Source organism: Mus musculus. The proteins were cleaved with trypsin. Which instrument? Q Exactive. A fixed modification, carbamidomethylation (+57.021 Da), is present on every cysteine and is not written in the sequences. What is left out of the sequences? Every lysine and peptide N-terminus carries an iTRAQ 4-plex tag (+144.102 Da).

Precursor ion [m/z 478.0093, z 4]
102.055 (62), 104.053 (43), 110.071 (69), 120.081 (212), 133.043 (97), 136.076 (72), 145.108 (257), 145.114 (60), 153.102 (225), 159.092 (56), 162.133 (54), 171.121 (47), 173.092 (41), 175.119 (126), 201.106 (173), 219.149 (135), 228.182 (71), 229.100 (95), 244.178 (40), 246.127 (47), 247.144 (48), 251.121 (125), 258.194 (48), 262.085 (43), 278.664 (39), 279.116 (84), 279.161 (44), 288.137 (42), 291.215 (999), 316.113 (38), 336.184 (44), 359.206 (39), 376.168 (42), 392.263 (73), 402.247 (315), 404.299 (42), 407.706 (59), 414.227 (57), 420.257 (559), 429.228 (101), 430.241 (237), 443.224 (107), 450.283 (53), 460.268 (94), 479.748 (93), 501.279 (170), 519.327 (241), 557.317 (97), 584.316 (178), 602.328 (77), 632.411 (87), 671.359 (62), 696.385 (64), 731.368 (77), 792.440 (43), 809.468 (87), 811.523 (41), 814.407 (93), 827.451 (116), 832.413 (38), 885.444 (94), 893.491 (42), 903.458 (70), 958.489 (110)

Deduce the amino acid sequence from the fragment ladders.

Precursor at m/z 478.0093 and 4+, hence neutral mass 1908.008 Da.

From a start of water plus a proton (19.018), the y ions read from the C-terminal end:
y1 291.215: +272.197 = K(+144.10)
y2 420.257: +129.042 = E
y3 519.327: +99.070 = V
y4 632.411: +113.084 = L/I
y5 792.440: +160.029 = C(+57.02)
y6 893.491: +101.051 = T
The last y ion falls 1015.52 short of MH+, which corresponds to a stretch of undetermined residues

In the b series, reading runs from the N-terminus and begins at a proton (1.007):
b1 244.178: +243.171 = V with the terminal +144.10
b? 430.241: +186.063 = a gap, perhaps W, or A + D, or E + G
b? 501.279: +71.038 = A
b? 602.328: +101.049 = T
b? 731.368: +129.040 = E
b? 832.413: +101.045 = T
b? 903.458: +71.045 = A

From b 903.458, y 893.491 and the neutral mass: 113.07 = L/I

That gives V<gap 186.063>ATETALTCLVEK; these steps do not settle the rest. L stands for leucine or isoleucine, which have the same mass.

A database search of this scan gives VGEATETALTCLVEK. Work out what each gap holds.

- GE: calculated 186.064, observed 186.063
Peptide mass: 1908.012 Da (calculated).

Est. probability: 0.99
Assignments: 291.215: y1 +K | 420.257: y2 +E | 519.327: y3 +V | 632.411: y4 +L | 792.440: y5 +C | 893.491: y6 +T | 244.178: b1 +V | 430.241: b3 +GE | 501.279: b4 +A | 602.328: b5 +T | 731.368: b6 +E | 832.413: b7 +T | 903.458: b8 +A | 584.316: b5-H2O | 814.407: b7-H2O | 885.444: b8-H2O | 402.247: a3 | 173.092: int AT | 262.085: int TC | 102.055: imm E | 133.043: imm C(cam) | 145.108: whole tag